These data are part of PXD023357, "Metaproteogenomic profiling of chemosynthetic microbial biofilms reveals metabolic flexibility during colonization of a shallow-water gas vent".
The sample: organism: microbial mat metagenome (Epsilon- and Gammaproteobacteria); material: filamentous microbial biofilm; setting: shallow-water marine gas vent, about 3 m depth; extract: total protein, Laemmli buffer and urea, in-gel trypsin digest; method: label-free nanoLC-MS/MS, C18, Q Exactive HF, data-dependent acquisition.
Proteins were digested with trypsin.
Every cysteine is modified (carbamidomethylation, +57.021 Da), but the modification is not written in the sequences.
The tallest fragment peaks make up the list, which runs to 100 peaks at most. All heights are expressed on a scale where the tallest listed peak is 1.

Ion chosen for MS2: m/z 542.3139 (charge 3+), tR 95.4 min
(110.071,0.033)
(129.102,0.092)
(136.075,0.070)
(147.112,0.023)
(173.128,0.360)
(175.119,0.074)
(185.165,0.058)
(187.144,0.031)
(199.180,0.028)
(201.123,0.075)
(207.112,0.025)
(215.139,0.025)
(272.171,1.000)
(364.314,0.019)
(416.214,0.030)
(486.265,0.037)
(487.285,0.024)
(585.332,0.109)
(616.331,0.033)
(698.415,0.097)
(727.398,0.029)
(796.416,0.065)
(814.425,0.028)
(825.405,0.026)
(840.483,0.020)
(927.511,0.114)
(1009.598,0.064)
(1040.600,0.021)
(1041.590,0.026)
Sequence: SITGKEPTIIVVDPR - 99%
Elemental formula: C72H125N19O23
Monoisotopic mass: 1623.9196 Da
Error: +0.2 ppm
Share of listed intensity explained: 83%
Bonds covered: 9 of 14
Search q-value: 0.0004
Observed mass: 1623.920 Da
Residues whose order the peaks leave open: S1-I2, T3-K5, P7-T8, V12-D13
Fragment annotation: y1 at 175.119; y2 at 272.171; y4 at 486.265; y5 at 585.332; y6 at 698.415; y9 at 1009.598; b2 at 201.123; b5 at 487.285; b6 at 616.331; b8 at 814.425; b9 at 927.511; b10 at 1040.600; b8-18 at 796.416; a2 at 173.128; int. IT-28 at 187.144; int. IT at 215.139; int. TGKE at 416.214